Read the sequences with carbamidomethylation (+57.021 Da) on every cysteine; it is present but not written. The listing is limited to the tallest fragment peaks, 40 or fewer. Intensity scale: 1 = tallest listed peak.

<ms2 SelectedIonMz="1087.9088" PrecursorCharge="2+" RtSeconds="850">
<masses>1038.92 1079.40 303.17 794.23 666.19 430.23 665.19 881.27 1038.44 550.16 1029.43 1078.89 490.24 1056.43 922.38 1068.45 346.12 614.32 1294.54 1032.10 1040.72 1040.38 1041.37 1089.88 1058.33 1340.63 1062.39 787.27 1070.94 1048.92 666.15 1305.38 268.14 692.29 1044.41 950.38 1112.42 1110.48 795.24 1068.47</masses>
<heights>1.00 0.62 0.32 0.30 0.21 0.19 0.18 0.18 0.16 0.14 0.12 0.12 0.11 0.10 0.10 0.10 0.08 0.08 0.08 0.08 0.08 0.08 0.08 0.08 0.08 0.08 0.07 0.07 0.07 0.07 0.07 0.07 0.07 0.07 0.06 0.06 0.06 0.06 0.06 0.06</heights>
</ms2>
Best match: [-17.0265]-QRS[+79.9663]DDESPSTSSGSSDADQR 90%
PTMs: cyclisation to pyroglutamate on the N-terminus and phosphorylation on S3
Elemental formula: C78H124N27O44P
Intensity explained: 56%
Cleavages seen: 8 of 19
From protein: Ubiquitin-conjugating enzyme E2 E3 (UBE2E3, Q969T4)
Species: Homo sapiens
Residues whose order the peaks leave open: Q1-R2, S3-D4, P8-S9, T10-S11, S12-D18, Q19-R20
Interpreted peaks:
268.14 → b2
303.17 → y2
550.16 → b4
665.19 → b5
794.23 → b6
881.27 → b7
922.38 → y9
1038.92 → precursor-H3PO4^2
1078.89 → precursor-H2O^2
1079.40 → precursor-NH3^2
1110.48 → y11
1294.54 → y13

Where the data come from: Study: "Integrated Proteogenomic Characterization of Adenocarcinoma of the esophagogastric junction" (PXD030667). The sample was prepared from Homo sapiens. Proteins were proteolysed with trypsin. These spectra were measured on autoflex.